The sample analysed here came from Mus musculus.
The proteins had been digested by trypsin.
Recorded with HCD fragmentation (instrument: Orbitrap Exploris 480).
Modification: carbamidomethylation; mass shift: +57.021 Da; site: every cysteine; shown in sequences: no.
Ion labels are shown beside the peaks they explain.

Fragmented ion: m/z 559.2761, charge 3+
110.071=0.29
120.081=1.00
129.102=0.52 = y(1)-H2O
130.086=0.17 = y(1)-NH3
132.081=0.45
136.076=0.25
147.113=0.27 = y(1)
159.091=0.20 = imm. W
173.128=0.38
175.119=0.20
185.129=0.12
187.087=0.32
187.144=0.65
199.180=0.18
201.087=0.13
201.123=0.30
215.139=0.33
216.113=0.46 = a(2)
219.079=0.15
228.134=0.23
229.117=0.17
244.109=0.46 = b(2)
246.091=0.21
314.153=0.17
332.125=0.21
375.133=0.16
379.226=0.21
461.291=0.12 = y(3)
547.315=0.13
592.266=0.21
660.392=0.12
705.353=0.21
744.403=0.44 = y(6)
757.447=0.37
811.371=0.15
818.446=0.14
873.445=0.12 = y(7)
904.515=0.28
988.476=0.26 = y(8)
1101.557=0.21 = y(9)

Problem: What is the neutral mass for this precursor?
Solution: (m/z − 1.00728) × 3 = 1674.806 Da.

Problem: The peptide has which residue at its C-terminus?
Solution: Lysine, written K.

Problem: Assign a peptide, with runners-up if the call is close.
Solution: GWMSILDEPGEWKK
Conf.: 0.99

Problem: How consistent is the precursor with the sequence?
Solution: The m/z should be 559.2765 in theory, so the error is -0.7 ppm.

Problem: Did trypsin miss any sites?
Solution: 1: after K13.

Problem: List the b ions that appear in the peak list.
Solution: b2.